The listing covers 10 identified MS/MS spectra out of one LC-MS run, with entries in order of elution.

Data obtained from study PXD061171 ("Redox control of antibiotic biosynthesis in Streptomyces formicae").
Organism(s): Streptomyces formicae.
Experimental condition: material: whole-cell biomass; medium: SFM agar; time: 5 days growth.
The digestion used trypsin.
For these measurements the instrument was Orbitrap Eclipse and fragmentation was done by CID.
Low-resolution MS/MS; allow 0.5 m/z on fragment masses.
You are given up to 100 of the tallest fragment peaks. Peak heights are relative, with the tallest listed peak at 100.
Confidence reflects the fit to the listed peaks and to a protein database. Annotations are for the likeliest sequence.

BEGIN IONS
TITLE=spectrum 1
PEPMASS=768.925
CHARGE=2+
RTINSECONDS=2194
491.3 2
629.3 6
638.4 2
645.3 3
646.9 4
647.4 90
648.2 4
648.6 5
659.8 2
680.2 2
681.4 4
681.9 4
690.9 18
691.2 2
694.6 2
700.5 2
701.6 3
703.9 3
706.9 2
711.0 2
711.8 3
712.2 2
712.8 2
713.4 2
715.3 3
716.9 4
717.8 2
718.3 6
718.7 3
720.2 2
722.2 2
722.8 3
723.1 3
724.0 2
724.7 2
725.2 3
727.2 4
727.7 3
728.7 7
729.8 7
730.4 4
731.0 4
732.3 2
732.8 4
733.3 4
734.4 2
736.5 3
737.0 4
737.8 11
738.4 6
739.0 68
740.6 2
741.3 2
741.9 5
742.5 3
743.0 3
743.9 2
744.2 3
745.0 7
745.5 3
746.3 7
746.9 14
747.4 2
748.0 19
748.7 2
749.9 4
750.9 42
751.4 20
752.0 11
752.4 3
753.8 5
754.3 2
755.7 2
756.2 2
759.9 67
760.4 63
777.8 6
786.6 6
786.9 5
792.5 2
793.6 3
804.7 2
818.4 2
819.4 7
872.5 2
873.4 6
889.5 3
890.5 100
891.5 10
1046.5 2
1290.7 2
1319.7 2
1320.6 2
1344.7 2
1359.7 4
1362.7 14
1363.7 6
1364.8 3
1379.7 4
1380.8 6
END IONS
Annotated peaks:
| m/z | ion |
|---|---|
| 629.3 | y7-H2O |
| 647.4 | y7 |
| 648.2 | y7 iso1 |
| 700.5 | b4-H2O |
| 759.9 | prec-H2O++ |
| 819.4 | y9 |
| 872.5 | b6-H2O |
| 873.4 | b6-NH3 |
| 890.5 | b6 |
| 891.5 | b6 iso1 |
| 1344.7 | b12-H2O |
| 1362.7 | b12 |
| 1363.7 | b12 iso1 |
Putative IDs:
#1 (+304.21)-SGIRGDGVGATSR (prob. 90%)
Modified residues: a TMTpro tag on the N-terminus | Calculated mass: 1535.8341 Da | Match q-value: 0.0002 | Protein's organism: Streptomyces formicae | Observed mass: 1535.835 Da

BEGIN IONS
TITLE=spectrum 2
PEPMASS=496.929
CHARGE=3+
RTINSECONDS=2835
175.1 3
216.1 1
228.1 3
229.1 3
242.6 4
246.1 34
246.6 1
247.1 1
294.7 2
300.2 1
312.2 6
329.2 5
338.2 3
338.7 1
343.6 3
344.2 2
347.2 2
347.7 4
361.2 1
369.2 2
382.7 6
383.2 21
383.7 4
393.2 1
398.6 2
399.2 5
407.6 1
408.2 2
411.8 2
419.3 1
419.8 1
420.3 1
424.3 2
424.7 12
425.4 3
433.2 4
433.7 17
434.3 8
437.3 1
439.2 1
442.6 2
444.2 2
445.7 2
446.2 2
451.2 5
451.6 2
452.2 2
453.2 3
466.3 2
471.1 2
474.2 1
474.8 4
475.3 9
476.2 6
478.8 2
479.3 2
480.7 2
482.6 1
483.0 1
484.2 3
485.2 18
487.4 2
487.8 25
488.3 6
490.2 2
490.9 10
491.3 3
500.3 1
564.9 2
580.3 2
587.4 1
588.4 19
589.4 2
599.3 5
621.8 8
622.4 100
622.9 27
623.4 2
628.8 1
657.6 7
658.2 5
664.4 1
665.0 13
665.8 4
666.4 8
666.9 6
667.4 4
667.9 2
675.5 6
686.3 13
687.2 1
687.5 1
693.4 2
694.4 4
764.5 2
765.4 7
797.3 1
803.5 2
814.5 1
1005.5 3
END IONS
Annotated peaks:
| m/z | ion |
|---|---|
| 175.1 | y1 |
| 242.6 | y4++ |
| 312.2 | y2 |
| 343.6 | y6++ |
| 451.2 | y8++ |
| 475.3 | b2 |
| 484.2 | y4 |
| 490.9 | prec-H2O+++ |
| 588.4 | b3 |
| 589.4 | b3 iso1 |
| 599.3 | y5 |
| 675.5 | b4 |
| 686.3 | y6 |
| 687.2 | y6 iso1 |
| 803.5 | b5 |
| 1005.5 | b7 |
Putative IDs:
#1 (+304.21)-LGLSQSDGDHR (prob. 99%)
Modified residues: a TMTpro tag on the N-terminus | Calculated mass: 1487.7653 Da | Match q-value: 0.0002 | Protein's organism: Streptomyces formicae | Observed mass: 1487.765 Da

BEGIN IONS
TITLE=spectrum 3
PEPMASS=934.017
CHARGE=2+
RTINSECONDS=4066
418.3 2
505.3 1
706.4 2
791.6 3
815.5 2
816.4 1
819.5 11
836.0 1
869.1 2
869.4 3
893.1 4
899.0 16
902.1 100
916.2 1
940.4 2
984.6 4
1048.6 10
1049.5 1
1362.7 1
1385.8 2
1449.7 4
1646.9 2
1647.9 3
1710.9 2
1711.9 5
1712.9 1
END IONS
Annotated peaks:
| m/z | ion |
|---|---|
| 418.3 | b1 |
| 706.4 | b5 |
| 791.6 | a6 |
| 819.5 | b6 |
| 1048.6 | y10 |
| 1049.5 | y10 iso1 |
| 1362.7 | y14 |
| 1449.7 | y15 |
Putative IDs:
#1 (+304.21)-LSGSGIPAGTSLM(+15.99)VTR (prob. 90%)
Modified residues: a TMTpro tag on the N-terminus and oxidation on M13 | Calculated mass: 1866.0205 Da | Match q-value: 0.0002 | Protein's organism: Streptomyces formicae | Observed mass: 1866.019 Da

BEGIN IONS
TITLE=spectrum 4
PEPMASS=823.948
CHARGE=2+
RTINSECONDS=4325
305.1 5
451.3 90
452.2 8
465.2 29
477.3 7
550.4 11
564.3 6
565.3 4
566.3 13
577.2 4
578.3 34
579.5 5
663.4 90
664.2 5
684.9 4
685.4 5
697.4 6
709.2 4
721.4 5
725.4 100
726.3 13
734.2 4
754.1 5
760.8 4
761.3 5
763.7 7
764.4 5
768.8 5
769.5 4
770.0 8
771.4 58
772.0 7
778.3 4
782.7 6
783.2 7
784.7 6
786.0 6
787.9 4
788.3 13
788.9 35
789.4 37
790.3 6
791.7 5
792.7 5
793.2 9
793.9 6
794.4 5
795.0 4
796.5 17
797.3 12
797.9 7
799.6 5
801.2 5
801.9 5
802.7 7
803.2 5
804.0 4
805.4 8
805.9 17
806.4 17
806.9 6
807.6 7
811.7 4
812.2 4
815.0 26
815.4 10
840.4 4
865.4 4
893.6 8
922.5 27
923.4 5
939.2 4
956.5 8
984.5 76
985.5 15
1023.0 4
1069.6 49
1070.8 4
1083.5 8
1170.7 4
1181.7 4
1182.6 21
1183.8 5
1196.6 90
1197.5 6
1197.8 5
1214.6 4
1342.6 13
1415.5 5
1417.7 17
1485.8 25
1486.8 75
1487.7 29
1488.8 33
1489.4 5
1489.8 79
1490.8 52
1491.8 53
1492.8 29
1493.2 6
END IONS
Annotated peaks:
| m/z | ion |
|---|---|
| 451.3 | y1 |
| 452.2 | y1 iso1 |
| 465.2 | b1 |
| 550.4 | a2 |
| 566.3 | y2 |
| 578.3 | b2 |
| 579.5 | b2 iso1 |
| 663.4 | y3 |
| 697.4 | a3 |
| 725.4 | b3 |
| 726.3 | b3 iso1 |
| 796.5 | a4 |
| 805.4 | y4-H2O |
| 806.4 | b4-H2O or y4-NH3 |
| 815.0 | prec-H2O++ |
| 922.5 | y5 |
| 923.4 | y5 iso1 |
| 956.5 | a5 |
| 984.5 | b5 |
| 985.5 | b5 iso1 |
| 1069.6 | y6 |
| 1070.8 | y6 iso1 |
| 1182.6 | y7 |
| 1183.8 | y7 iso1 |
| 1196.6 | b7 |
| 1197.5 | b7 iso1 |
Putative IDs:
#1 (+304.21)-C(+57.02)IFVC(+57.02)PDK(+304.21) (prob. 99%)
Modified residues: a TMTpro tag on the N-terminus, carbamidomethylation on C1, carbamidomethylation on C5 and a TMTpro tag on K8 | Calculated mass: 1645.8817 Da | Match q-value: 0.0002 | Observed mass: 1645.881 Da

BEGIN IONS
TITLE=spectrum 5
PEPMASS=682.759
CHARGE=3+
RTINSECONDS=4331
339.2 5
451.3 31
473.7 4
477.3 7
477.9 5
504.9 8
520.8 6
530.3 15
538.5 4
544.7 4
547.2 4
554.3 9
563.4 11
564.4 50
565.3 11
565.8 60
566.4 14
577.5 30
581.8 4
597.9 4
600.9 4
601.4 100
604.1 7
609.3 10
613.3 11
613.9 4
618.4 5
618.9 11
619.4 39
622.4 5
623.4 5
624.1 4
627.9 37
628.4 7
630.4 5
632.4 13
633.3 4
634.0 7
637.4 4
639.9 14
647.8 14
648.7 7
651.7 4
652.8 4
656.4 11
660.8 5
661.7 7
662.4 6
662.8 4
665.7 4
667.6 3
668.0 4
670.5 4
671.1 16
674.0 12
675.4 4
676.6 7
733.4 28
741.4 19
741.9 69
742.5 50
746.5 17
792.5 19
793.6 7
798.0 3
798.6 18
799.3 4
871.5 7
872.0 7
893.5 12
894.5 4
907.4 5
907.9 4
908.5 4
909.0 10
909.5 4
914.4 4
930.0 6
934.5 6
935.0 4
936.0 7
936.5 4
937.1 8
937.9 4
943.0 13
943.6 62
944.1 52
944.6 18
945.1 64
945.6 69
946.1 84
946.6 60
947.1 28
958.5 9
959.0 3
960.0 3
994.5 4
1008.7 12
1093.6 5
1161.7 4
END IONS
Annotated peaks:
| m/z | ion |
|---|---|
| 451.3 | y1 |
| 564.4 | y2 |
| 565.3 | y2 iso1 |
| 577.5 | b5++ |
| 618.9 | b6-H2O++ |
| 627.9 | b6++ |
| 741.9 | b8++ |
| 792.5 | y4 |
| 793.6 | y4 iso1 |
| 798.6 | b9++ |
| 893.5 | y5 |
| 894.5 | y5 iso1 |
| 1093.6 | y7 |
Putative IDs:
#1 (+304.21)-SK(+304.21)ESLTLDLK(+304.21) (prob. 99%)
Modified residues: a TMTpro tag on the N-terminus, a TMTpro tag on K2 and a TMTpro tag on K10 | Calculated mass: 2045.2554 Da | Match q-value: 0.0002 | Protein's organism: Streptomyces formicae | Observed mass: 2045.255 Da

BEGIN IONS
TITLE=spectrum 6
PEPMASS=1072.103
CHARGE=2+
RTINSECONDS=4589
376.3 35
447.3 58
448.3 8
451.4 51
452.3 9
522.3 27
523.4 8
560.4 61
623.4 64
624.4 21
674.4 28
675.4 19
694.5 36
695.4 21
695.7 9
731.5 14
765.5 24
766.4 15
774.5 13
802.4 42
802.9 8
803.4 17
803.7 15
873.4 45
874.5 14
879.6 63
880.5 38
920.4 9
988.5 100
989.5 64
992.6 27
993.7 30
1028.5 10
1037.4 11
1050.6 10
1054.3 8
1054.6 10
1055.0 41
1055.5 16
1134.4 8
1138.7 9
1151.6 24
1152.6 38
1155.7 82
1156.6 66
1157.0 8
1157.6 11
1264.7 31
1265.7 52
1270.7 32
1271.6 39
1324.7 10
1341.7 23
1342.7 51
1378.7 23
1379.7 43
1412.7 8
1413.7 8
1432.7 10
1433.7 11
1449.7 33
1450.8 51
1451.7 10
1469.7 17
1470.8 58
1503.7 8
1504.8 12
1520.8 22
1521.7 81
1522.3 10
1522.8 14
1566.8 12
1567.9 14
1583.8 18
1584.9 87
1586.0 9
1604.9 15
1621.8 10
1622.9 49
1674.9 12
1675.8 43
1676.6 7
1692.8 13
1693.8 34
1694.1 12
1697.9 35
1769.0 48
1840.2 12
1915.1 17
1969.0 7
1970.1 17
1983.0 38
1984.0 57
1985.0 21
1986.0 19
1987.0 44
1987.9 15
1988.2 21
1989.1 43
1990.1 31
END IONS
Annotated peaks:
| m/z | ion |
|---|---|
| 376.3 | b1 |
| 447.3 | b2 |
| 448.3 | b2 iso1 |
| 451.4 | y1 |
| 452.3 | y1 iso1 |
| 522.3 | y2 |
| 523.4 | y2 iso1 |
| 560.4 | b3 |
| 623.4 | y3 |
| 624.4 | y3 iso1 |
| 674.4 | b4 |
| 694.5 | y4 |
| 695.4 | y4 iso1 |
| 731.5 | b5 |
| 765.5 | y5 |
| 766.4 | y5 iso1 |
| 774.5 | a6 |
| 802.4 | b6 |
| 873.4 | b7 |
| 874.5 | b7 iso1 |
| 879.6 | y6 |
| 880.5 | y6 iso1 |
| 988.5 | b8 |
| 989.5 | b8 iso1 |
| 992.6 | y7 |
| 1134.4 | b9-NH3 |
| 1138.7 | y8-NH3 |
| 1151.6 | b9 |
| 1155.7 | y8 |
| 1156.6 | y8 iso1 |
| 1264.7 | b10 |
| 1270.7 | y9 |
| 1324.7 | y10-NH3 |
| 1341.7 | y10 |
| 1378.7 | b11 |
| 1412.7 | y11 |
| 1413.7 | y11 iso1 |
| 1432.7 | b12-NH3 |
| 1433.7 | b12-NH3 iso1 |
| 1449.7 | b12 |
| 1469.7 | y12 |
| 1503.7 | b13-NH3 |
| 1520.8 | b13 |
| 1566.8 | y13-NH3 |
| 1583.8 | y13 |
| 1604.9 | b14-NH3 |
| 1621.8 | b14 |
| 1674.9 | b15-H2O |
| 1692.8 | b15 |
Putative IDs:
#1 (+304.21)-AAINGAADYLNAATAK(+304.21) (prob. 99%)
Modified residues: a TMTpro tag on the N-terminus and a TMTpro tag on K16 | Calculated mass: 2142.1930 Da | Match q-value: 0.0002 | Protein's organism: Streptomyces formicae | Observed mass: 2142.191 Da

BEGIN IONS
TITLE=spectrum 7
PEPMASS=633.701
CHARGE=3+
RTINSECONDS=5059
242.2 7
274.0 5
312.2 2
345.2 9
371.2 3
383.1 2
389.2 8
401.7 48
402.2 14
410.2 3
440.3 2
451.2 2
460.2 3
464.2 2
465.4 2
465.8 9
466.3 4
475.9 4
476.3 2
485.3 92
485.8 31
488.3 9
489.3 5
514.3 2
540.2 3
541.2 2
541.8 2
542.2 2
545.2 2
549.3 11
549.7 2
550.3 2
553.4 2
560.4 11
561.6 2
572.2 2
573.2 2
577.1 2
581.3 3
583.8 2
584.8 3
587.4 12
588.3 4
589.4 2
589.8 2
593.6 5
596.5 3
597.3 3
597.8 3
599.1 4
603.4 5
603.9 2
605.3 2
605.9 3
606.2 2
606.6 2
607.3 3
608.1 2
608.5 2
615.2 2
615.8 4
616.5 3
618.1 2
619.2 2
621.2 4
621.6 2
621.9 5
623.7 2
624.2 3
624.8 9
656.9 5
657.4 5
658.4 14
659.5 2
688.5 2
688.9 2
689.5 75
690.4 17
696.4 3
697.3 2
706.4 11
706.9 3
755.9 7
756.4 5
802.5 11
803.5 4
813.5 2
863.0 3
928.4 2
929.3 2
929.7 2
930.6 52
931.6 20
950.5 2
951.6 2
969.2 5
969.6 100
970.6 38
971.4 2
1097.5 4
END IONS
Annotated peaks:
| m/z | ion |
|---|---|
| 345.2 | b4++ |
| 371.2 | y3-H2O |
| 389.2 | y3 |
| 401.7 | b5++ |
| 465.8 | b6++ |
| 485.3 | y9++ |
| 488.3 | y4 |
| 549.3 | y10++ |
| 560.4 | b3 |
| 561.6 | b3 iso1 |
| 587.4 | y5 |
| 588.3 | y5 iso1 |
| 605.9 | y11++ |
| 656.9 | b10++ |
| 658.4 | y6 |
| 659.5 | y6 iso1 |
| 689.5 | b4 |
| 690.4 | b4 iso1 |
| 755.9 | b12++ |
| 802.5 | b5 |
| 803.5 | b5 iso1 |
| 813.5 | b13++ |
| 863.0 | b14++ |
| 930.6 | b6 |
| 931.6 | b6 iso1 |
| 969.6 | y9 |
| 970.6 | y9 iso1 |
| 1097.5 | y10 |
Putative IDs:
#1 (+304.21)-ALAELQPDVAVVDVR (prob. 99%)
Modified residues: a TMTpro tag on the N-terminus | Calculated mass: 1898.0798 Da | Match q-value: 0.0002 | Protein's organism: Streptomyces formicae | Observed mass: 1898.081 Da

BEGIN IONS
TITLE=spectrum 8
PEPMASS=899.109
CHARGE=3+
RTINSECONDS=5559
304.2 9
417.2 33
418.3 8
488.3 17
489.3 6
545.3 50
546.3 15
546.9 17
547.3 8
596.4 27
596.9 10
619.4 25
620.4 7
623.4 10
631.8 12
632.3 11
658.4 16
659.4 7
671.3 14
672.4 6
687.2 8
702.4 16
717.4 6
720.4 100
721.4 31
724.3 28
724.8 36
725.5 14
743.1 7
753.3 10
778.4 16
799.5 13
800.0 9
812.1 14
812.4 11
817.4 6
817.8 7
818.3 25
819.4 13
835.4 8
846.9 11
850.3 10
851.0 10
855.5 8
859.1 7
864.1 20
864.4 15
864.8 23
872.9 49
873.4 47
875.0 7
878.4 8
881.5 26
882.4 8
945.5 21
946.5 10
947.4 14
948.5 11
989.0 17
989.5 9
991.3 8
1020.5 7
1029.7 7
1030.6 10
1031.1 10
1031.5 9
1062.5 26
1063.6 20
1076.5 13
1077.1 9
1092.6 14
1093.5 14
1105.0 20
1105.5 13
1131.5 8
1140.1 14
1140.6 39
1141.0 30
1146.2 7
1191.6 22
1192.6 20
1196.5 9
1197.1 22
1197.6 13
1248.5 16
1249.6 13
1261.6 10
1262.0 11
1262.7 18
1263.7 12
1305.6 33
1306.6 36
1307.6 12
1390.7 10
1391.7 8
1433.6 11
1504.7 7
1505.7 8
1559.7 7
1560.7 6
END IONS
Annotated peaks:
| m/z | ion |
|---|---|
| 304.2 | y2 |
| 417.2 | y3 |
| 418.3 | y3 iso1 |
| 488.3 | y4 |
| 489.3 | y4 iso1 |
| 545.3 | y5 |
| 546.3 | y5 iso1 |
| 619.4 | b4 |
| 620.4 | b4 iso1 |
| 631.8 | b11++ |
| 658.4 | y6 |
| 659.4 | y6 iso1 |
| 702.4 | b5-H2O |
| 717.4 | y12++ |
| 720.4 | b5 |
| 721.4 | b5 iso1 |
| 724.8 | b13++ |
| 799.5 | b6-H2O |
| 818.3 | y7 |
| 819.4 | y7 iso1 |
| 875.0 | b15++ |
| 945.5 | b8 |
| 946.5 | b8 iso1 |
| 947.4 | y8 |
| 1062.5 | y9 |
| 1063.6 | y9 iso1 |
| 1076.5 | b18++ |
| 1092.6 | b9 |
| 1140.1 | b20++ |
| 1191.6 | b10 |
| 1192.6 | b10 iso1 |
| 1197.1 | b21++ |
| 1248.5 | y10 |
| 1249.6 | y10 iso1 |
| 1262.7 | b11 |
| 1263.7 | b11 iso1 |
| 1305.6 | y11 |
| 1390.7 | b12 |
| 1391.7 | b12 iso1 |
| 1433.6 | y12 |
| 1504.7 | y13 |
Putative IDs:
#1 (+304.21)-GDAATPGAFVAQGWDEC(+57.02)LGALER (prob. 99%)
Modified residues: a TMTpro tag on the N-terminus and carbamidomethylation on C17 | Calculated mass: 2694.3033 Da | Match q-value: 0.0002 | Protein's organism: Streptomyces formicae | Observed mass: 2694.305 Da

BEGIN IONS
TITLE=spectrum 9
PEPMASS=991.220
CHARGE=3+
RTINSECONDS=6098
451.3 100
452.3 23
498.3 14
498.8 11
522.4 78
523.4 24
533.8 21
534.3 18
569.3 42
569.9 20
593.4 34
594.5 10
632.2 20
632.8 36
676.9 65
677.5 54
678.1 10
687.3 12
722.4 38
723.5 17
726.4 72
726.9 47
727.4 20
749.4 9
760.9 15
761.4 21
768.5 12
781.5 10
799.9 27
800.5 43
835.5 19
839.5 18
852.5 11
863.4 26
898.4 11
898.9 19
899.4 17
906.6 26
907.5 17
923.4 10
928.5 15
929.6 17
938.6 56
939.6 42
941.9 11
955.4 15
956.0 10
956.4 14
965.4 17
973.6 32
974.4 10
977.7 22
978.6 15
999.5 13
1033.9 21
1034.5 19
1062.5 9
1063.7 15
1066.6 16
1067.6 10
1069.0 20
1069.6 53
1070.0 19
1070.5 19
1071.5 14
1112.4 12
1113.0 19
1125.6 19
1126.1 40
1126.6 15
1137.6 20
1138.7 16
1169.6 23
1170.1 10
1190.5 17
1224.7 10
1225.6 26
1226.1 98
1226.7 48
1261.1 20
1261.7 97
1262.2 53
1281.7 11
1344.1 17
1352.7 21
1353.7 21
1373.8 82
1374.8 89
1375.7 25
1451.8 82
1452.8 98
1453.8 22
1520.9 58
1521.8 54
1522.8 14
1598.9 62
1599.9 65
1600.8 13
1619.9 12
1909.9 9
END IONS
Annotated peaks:
| m/z | ion |
|---|---|
| 451.3 | y1 |
| 452.3 | y1 iso1 |
| 522.4 | y2 |
| 523.4 | y2 iso1 |
| 534.3 | b2 |
| 593.4 | y3 |
| 594.5 | y3 iso1 |
| 676.9 | b12++ |
| 722.4 | y4 |
| 723.5 | y4 iso1 |
| 726.4 | b13++ |
| 761.4 | y12++ |
| 768.5 | b4 |
| 799.9 | b14++ |
| 835.5 | y5 |
| 839.5 | b5 |
| 906.6 | y6 |
| 907.5 | y6 iso1 |
| 938.6 | b6 |
| 939.6 | b6 iso1 |
| 977.7 | y7 |
| 978.6 | y7 iso1 |
| 1066.6 | b8 |
| 1067.6 | b8 iso1 |
| 1069.0 | b20++ |
| 1126.1 | b21++ |
| 1137.6 | b9 |
| 1138.7 | b9 iso1 |
| 1224.7 | b10 |
| 1226.1 | b23++ |
| 1261.7 | b24++ |
| 1281.7 | b11 |
| 1352.7 | b12 |
| 1353.7 | b12 iso1 |
| 1373.8 | y11 |
| 1451.8 | b13 |
| 1520.9 | y12 |
| 1521.8 | y12 iso1 |
| 1598.9 | b14 |
| 1599.9 | b14 iso1 |
| 1619.9 | y13 |
Putative IDs:
#1 (+304.21)-TQYAAVGAASGAVFPDALAALEAAK(+304.21) (prob. 99%)
Modified residues: a TMTpro tag on the N-terminus and a TMTpro tag on K25 | Calculated mass: 2970.6312 Da | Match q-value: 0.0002 | Protein's organism: Streptomyces formicae | Observed mass: 2970.638 Da

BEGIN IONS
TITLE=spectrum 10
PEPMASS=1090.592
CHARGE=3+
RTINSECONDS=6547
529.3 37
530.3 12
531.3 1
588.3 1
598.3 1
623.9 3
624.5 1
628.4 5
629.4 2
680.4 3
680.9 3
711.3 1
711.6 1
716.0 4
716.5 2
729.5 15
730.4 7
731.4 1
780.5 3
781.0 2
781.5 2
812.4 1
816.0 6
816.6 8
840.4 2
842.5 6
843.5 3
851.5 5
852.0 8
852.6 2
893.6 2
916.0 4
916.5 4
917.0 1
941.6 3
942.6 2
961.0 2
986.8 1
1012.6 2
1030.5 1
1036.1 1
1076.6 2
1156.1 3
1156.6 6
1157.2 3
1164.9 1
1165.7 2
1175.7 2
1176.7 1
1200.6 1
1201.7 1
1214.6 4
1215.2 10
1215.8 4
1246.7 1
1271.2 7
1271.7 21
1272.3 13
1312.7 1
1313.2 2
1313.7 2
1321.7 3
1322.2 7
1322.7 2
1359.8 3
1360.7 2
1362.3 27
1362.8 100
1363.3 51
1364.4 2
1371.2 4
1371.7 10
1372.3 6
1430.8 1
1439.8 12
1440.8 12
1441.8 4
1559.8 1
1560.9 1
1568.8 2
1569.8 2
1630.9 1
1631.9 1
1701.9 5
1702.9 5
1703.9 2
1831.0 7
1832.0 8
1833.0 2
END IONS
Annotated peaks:
| m/z | ion |
|---|---|
| 529.3 | y4 |
| 530.3 | y4 iso1 |
| 628.4 | y5 |
| 629.4 | y5 iso1 |
| 729.5 | y6 |
| 730.4 | y6 iso1 |
| 842.5 | y7 |
| 843.5 | y7 iso1 |
| 851.5 | b15++ |
| 916.0 | b16++ |
| 941.6 | y8 |
| 1156.1 | b22-H2O++ |
| 1175.7 | b9 |
| 1176.7 | b9 iso1 |
| 1214.6 | b23++ |
| 1271.2 | b24++ |
| 1271.7 | y12 |
| 1321.7 | b25++ |
| 1359.8 | b11 |
| 1360.7 | b11 iso1 |
| 1362.3 | b26-H2O++ |
| 1371.7 | b26++ |
| 1439.8 | y14 |
| 1440.8 | y14 iso1 |
| 1701.9 | b15 |
| 1702.9 | b15 iso1 |
| 1831.0 | b16 |
| 1832.0 | b16 iso1 |
Putative IDs:
#1 (+304.21)-GDQGTTLVVALAEAAEPAASTAVITVPWAR (prob. 99%)
Modified residues: a TMTpro tag on the N-terminus | Calculated mass: 3268.7628 Da | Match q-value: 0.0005 | Protein's organism: Streptomyces formicae | Observed mass: 3268.754 Da